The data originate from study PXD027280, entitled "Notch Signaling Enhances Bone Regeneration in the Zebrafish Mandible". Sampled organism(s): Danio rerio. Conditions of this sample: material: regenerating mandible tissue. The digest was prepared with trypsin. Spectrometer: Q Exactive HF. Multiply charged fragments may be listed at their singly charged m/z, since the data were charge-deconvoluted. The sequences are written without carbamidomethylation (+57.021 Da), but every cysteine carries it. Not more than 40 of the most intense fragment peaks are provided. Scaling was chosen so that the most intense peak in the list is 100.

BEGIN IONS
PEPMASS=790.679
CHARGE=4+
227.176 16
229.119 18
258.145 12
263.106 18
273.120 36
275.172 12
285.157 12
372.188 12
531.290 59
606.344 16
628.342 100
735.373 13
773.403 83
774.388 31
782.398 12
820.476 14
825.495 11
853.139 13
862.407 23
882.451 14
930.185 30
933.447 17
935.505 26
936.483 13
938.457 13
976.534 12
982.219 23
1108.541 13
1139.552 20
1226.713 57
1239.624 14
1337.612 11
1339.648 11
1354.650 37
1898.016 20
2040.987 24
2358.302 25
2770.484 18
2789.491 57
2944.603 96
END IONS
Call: SQGVSQQSPLHLAIVHNHPDVVSVILEQK [0.90]
PTMs: none
Formula: C139H227N41O43
Theoretical neutral mass: 3158.6836 Da
Bonds covered: 7 of 28
From protein: Ankyrin repeat and FYVE domain-containing 1 (ankfy1, A0A0R4IK06)
Species: Danio rerio
Measured neutral mass: 3158.687 Da
Stretches of unproven order: S1-Q2, S5-S8, P9-L12, A13-H18, P19-E27, Q28-K29
Peaks accounted for: 275.172 = y2, 1226.713 = y11, 1898.016 = y17, 2358.302 = y21, 930.185 = y25(3+), 2944.603 = y27, 982.219 = y27(3+), 273.120 = b3, 372.188 = b4, 258.145 = y2-NH3, 2770.484 = y25-H2O, 285.157 = int(QGV)